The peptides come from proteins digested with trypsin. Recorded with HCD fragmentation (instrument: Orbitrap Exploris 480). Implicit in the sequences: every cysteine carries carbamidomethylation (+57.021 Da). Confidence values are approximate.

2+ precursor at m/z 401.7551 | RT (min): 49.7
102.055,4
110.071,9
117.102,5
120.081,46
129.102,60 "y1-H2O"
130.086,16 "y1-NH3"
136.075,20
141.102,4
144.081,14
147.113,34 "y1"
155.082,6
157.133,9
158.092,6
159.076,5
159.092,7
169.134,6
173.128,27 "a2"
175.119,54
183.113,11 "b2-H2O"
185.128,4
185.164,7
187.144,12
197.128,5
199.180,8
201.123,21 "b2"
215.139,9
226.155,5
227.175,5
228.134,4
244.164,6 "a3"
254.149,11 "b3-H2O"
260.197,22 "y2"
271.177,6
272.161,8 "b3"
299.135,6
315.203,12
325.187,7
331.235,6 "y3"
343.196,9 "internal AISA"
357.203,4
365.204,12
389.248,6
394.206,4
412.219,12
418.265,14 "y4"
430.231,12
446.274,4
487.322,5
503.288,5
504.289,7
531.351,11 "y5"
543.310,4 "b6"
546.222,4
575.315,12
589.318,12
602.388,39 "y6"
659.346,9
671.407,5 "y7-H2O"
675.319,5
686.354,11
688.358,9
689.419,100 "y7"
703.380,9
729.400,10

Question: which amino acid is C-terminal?
Lysine, i.e. K.

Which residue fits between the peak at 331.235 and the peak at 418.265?
The gap equals 87.030 and corresponds to serine (S), which has a residue mass of 87.032.

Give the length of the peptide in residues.
Length: 8 residues.

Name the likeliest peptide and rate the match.
- ISAISAIK - 0.99

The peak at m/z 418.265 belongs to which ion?
m/z: 418.265 | Ion: y4 | Description: the last 4 residues (SAIK), charge 1+

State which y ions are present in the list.
y1, y2, y3, y4, y5, y6 and y7.

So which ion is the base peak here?
The identity of the m/z 689.419 peak is y7: the last 7 residues (SAISAIK), charge 1+.